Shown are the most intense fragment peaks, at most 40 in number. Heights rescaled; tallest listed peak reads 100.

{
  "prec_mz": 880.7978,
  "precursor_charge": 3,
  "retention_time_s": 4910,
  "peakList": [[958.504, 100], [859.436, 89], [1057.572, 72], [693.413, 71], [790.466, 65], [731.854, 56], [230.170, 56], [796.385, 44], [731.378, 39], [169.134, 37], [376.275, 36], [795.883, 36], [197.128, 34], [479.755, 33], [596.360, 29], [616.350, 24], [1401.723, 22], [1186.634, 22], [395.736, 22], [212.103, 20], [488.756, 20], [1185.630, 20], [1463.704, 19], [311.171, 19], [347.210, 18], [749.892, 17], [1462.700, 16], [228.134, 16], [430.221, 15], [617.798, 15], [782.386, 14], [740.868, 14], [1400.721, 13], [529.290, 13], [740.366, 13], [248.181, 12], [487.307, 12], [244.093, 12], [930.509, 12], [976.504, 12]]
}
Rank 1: [+229.1629]-NRPYTDEELDQIFPPGYK[+229.1629] (strong, 90%)
Formula: C115[13C]8H184N26[15N]2O36
Share of listed intensity explained: 46%
Cleavages seen: 8 of 17
Residues the ladder does not order: N1-D6, L9-D10, I12-F13, G16-Y17
Marked peaks:
693.413: y4
790.466: y5
731.854: b10++
230.170: cleaved tag
796.385: b11++ M+1
376.275: y1
795.883: b11++
479.755: b6-H2O++
596.360: y3
395.736: y5++
488.756: b6++
1463.704: b10 M+1
347.210: y4++
1462.700: b10
617.798: b8++
244.093: int. DQ
976.504: b6

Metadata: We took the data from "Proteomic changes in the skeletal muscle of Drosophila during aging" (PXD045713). Organism of origin: Drosophila melanogaster. Conditions of this sample: run type: fraction series; strain: w1118; material: thorax (skeletal muscle), male; mixed conditions: age 1 week and 8 weeks; fraction: 14. Digestion was done with trypsin. The mass spectrometer used was Orbitrap Fusion, with HCD as the fragmentation method.